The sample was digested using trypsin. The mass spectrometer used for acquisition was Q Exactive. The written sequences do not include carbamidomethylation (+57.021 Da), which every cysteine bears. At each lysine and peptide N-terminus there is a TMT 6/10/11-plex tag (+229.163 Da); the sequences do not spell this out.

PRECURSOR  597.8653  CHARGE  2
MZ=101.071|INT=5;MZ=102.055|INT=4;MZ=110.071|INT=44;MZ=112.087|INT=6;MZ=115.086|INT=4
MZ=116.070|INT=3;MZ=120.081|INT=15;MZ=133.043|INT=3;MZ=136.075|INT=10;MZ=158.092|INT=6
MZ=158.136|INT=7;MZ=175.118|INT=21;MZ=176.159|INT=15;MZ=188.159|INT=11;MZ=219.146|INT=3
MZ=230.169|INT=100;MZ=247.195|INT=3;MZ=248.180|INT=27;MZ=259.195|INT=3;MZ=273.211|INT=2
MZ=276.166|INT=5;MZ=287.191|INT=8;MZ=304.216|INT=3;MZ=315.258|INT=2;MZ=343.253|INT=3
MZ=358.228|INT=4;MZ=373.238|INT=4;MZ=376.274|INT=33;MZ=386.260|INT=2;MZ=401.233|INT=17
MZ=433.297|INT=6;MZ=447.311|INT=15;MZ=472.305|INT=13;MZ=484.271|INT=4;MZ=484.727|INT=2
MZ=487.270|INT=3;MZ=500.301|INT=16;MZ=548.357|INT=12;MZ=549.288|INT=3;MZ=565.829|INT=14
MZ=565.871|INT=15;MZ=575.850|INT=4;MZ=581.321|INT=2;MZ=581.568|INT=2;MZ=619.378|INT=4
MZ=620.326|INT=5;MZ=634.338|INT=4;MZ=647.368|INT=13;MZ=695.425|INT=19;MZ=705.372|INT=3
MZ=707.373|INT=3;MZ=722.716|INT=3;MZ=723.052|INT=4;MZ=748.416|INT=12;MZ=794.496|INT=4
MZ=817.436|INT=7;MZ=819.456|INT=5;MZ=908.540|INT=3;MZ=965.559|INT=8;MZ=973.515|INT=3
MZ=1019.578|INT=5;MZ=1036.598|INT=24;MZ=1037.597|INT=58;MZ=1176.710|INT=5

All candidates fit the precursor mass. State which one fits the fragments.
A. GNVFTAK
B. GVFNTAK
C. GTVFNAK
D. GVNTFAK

The answer is A.

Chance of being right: 99%
Annotation: 376.27 y1, 447.31 y2, 548.36 y3, 695.43 y4, 794.50 y5, 908.54 y6, 287.19 b1, 401.23 b2, 500.30 b3, 647.37 b4, 748.42 b5, 819.46 b6, 259.20 a1, 373.24 a2, 472.31 a3, 619.38 a4, 120.08 F immonium, 230.17 whole tag